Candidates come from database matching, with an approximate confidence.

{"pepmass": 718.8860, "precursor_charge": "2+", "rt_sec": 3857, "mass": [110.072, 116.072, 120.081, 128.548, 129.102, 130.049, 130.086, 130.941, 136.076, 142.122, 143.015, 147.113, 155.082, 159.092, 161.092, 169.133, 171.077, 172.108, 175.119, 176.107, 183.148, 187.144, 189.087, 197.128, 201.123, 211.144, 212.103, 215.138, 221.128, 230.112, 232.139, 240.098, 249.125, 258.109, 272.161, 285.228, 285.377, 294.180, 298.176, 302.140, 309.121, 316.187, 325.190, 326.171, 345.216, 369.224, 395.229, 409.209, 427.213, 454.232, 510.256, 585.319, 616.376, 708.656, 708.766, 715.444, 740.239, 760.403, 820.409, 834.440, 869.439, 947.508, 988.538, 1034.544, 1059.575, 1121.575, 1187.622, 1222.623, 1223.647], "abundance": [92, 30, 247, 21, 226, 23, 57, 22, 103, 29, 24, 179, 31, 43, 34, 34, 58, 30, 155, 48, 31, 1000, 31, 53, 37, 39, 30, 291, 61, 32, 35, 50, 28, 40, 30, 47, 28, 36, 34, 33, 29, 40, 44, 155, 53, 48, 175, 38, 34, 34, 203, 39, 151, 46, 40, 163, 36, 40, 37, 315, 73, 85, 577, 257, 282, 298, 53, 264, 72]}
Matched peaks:
* 147.113 = y1 +K
* 294.180 = y2 +F
* 395.229 = y3 +T
* 510.256 = y4 +D
* 834.440 = y7 +NPL
* 947.508 = y8 +L
* 1034.544 = y9 +S
* 1121.575 = y10 +S
* 1222.623 = y11 +T
* 215.138 = b2 +TL
* 316.187 = b3 +T
* 129.102 = y1-H2O
* 130.086 = y1-NH3
* 409.209 = y7-NH3^2
* 197.128 = b2-H2O
* 298.176 = b3-H2O
* 585.319 = b6-H2O
* 187.144 = a2
* 161.092 = internal TS-CO
* 171.077 = internal TS-H2O
* 183.148 = internal PL-CO
* 189.087 = internal TS
* 201.123 = internal SL
* 211.144 = internal PL
* 212.103 = internal NP
* 221.128 = internal TF-CO
* 249.125 = internal TF
* 326.171 = internal PLD
* 120.081 = imm F
Best hit: TLTSSLNPLDTFK
Estimated confidence: 99%
Molecular formula: C64H105N15O22
Intensity explained: 61%
Bonds covered: 9 of 12
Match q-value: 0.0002
From protein: Tetratricopeptide repeat protein 14 homolog isoform X1 (LOC726093, A0A7M7IQK5)
Organism: Apis mellifera
Precursor neutral mass: 1435.757 Da
Order not fixed by the main ion series: T1-L2, N7-L9

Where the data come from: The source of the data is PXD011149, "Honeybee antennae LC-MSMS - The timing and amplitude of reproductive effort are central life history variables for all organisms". The analysed material came from Apis mellifera. Proteins were proteolysed with trypsin. Instrument for these spectra: Q Exactive.